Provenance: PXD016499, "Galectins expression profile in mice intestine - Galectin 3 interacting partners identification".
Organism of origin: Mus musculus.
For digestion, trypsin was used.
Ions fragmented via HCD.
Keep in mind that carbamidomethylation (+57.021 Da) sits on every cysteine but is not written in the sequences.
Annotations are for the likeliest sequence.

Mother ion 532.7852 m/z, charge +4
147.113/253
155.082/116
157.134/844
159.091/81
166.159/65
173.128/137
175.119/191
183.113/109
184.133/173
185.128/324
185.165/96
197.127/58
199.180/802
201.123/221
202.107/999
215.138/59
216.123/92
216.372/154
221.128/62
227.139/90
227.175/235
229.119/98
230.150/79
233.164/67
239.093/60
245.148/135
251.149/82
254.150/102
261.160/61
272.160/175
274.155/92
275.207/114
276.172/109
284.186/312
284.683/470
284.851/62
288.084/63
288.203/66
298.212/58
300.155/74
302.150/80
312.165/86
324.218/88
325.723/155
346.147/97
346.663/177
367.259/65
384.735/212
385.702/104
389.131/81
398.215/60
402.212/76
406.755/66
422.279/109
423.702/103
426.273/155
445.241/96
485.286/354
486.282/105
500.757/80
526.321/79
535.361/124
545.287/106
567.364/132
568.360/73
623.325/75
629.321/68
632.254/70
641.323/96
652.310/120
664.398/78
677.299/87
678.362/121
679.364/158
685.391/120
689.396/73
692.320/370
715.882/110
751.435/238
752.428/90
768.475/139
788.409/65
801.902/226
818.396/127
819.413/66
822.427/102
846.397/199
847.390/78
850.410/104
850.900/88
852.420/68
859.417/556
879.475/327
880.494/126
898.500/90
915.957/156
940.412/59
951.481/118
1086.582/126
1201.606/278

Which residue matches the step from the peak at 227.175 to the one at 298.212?
Gap 71.037: alanine (A), residue mass 71.037.

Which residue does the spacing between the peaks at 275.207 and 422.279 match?
The step is 147.072; phenylalanine (F) has residue mass 147.068 and matches it.

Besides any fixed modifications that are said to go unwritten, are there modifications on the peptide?
Yes, the peptide is modified: deamidation on N10.

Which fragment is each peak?
147.11 = y1 +K | 275.21 = y2 +K | 422.28 = y3 +F | 535.36 = y4 +L | 664.40 = y5 +E | 751.44 = y6 +S | 251.15 = y6+++ | 898.50 = y7 +F | 1086.58 = y9 +ST | 1201.61 = y10 +N(+0.98) | 715.88 = y12++ +TK | 801.90 = y14++ +GD | 859.42 = y15++ +D | 915.96 = y16++ +L | 951.48 = y17++ +A | 227.18 = b2 +II | 298.21 = b3 +A | 526.32 = b5 +LD | 880.49 = y7-H2O | 850.41 = y15-H2O++ | 850.90 = y15-NH3++ | 199.18 = a2 | 288.08 = internal-DGD | 300.16 = internal-ALD | 389.13 = internal-DGDT

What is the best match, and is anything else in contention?
IIALDGDTKN(+0.98)STFSELFKK
Estimated probability: 0.98